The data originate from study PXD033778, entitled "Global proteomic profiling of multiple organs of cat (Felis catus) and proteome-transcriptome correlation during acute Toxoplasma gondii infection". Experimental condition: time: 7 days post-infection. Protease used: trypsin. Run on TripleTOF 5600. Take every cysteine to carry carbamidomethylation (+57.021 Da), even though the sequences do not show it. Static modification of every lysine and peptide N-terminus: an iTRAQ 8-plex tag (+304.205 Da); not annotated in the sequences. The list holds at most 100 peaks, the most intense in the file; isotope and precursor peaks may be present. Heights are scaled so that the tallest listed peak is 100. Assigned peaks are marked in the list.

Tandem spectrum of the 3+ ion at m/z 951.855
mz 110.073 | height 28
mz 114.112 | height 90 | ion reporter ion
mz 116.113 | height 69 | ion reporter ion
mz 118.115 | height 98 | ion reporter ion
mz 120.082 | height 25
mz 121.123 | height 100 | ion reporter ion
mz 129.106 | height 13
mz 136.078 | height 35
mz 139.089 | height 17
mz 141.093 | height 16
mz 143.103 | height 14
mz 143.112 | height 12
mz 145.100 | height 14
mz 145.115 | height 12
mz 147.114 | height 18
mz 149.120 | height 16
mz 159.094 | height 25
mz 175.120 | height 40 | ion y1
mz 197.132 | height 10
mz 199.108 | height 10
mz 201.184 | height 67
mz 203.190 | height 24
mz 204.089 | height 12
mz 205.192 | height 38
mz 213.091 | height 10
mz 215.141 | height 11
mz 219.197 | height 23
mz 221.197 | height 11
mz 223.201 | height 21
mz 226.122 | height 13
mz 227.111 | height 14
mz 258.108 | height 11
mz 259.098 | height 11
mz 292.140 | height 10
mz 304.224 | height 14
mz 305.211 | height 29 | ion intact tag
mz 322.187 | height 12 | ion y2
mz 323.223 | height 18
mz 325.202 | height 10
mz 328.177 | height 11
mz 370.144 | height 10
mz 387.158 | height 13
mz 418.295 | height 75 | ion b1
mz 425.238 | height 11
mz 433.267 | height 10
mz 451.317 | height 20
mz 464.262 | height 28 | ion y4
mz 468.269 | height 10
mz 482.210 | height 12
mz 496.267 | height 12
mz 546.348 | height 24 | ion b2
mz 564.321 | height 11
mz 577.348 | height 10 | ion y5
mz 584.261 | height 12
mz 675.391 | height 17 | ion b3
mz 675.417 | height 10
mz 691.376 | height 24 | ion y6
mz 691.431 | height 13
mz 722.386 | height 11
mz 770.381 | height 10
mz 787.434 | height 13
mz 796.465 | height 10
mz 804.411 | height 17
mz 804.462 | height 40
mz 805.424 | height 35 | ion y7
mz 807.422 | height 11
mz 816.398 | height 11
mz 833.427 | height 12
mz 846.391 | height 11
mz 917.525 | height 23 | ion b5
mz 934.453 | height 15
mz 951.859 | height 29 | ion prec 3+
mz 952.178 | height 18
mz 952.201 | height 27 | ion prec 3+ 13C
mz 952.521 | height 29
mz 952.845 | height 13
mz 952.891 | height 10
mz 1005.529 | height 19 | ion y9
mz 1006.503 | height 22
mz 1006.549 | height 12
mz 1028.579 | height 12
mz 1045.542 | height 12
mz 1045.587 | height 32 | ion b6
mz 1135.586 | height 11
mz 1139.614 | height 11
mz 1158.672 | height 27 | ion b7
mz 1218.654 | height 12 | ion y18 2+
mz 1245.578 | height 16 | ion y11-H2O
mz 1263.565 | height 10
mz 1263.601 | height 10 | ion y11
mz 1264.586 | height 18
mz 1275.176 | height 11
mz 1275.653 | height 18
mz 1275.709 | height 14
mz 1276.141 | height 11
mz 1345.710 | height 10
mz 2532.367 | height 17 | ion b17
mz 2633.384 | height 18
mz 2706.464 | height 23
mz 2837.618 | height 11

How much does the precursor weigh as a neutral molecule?
It is 2852.543 Da, since (m/z − 1.00728) × 3 gives that value.

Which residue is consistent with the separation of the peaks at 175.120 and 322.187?
The two peaks differ by 147.067; this matches phenylalanine (F), residue mass 147.068.

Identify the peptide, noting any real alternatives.
LQEEIQLKEEAENNLAAFR 0.99